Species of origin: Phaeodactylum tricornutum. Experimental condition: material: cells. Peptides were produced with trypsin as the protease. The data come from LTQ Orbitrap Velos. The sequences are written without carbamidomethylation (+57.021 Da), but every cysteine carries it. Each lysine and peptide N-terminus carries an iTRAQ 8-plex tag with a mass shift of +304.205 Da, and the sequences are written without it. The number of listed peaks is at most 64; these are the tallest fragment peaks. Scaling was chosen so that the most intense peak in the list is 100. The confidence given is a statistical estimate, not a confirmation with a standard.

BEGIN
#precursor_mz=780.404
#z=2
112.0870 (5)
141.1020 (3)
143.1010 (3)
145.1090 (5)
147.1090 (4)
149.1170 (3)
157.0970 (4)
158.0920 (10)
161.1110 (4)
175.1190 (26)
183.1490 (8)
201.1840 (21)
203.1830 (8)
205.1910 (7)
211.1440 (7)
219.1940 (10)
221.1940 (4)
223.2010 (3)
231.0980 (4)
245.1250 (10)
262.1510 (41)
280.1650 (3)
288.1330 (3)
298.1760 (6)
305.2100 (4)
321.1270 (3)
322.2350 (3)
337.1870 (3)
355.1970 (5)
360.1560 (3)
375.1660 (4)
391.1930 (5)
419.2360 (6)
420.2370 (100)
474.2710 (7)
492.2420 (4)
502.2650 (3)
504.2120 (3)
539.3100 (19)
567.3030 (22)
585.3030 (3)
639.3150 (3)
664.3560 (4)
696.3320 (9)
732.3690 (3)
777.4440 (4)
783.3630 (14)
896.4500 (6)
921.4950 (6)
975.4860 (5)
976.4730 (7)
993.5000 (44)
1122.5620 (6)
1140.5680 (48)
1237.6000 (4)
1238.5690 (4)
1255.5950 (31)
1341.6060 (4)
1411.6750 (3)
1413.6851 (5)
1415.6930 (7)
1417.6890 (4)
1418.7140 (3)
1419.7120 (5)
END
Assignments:
175.1190,y1 +R
262.1510,y2 +S
391.1930,y3 +E
492.2420,y4 +T
639.3150,y5 +F
696.3320,y6 +G
783.3630,y7 +S
896.4500,y8 +L
993.5000,y9 +P
1140.5680,y10 +F
420.2370,b1 +D
567.3030,b2 +F
664.3560,b3 +P
777.4440,b4 +L
921.4950,b6 +SG
158.0920,y1-NH3
245.1250,y2-NH3
975.4860,y9-H2O
976.4730,y9-NH3
1122.5620,y10-H2O
539.3100,a2
183.1490,internal-PL-CO
211.1440,internal-PL
231.0980,internal-TE
280.1650,internal-PLS-H2O
298.1760,internal-PLS
355.1970,internal-PLSG
502.2650,internal-PLSGF
112.0870,immonium R-NH3
305.2100,tag ion
Rank 1: DFPLSGFTESR
Match confidence: secure, 99%
Modified residues: only the fixed ones
Monoisotopic mass: 1558.7934 Da
Explained intensity: 69%
Cleavages seen: 10 of 10
Source protein: NADH dehydrogenase subunit 9-ribosomal protein S14 fusion protein (nad9-rps14, A0A6G7IVZ7)
Protein positions: 141-151
Protein's organism: Phaeodactylum tricornutum